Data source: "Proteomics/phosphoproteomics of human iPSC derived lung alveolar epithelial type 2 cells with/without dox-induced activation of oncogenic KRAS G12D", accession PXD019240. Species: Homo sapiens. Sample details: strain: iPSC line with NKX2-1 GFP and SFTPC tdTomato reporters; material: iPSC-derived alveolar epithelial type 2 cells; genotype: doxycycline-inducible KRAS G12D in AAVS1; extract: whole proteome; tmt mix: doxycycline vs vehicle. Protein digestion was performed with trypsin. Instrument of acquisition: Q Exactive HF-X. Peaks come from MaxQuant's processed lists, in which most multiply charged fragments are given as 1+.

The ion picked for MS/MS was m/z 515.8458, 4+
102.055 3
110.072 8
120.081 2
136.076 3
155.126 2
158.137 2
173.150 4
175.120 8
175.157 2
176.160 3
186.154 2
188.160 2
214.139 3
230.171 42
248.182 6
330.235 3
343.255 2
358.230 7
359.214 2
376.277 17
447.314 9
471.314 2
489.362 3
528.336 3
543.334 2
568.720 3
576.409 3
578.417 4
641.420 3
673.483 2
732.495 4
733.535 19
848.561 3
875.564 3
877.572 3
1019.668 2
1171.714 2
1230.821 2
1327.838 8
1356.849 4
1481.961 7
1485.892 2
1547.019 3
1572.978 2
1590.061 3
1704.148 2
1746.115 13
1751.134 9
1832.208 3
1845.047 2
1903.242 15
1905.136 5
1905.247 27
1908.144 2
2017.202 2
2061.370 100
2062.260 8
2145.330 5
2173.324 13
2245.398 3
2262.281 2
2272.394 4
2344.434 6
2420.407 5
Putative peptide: (tmt)-QIGIIK(tmt)TN(deam)K(tmt)K(tmt), probability 90%
Chemical formula: C83[13C]16H174N18[15N]4O23
Theoretical neutral mass: 2059.3540 Da
Share of listed intensity explained: 24%
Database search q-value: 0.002
Observed mass: 2059.354 Da
Residues whose order the peaks leave open: I5-T7
Assigned peaks: cleaved tag 230.17 | y2 733.54 | y1 376.28 | b8 1327.84 | b1 358.23 | y3 848.56 | y8 1590.06 | b3 528.34 | a1 330.24 | b4 641.42 | b2 471.31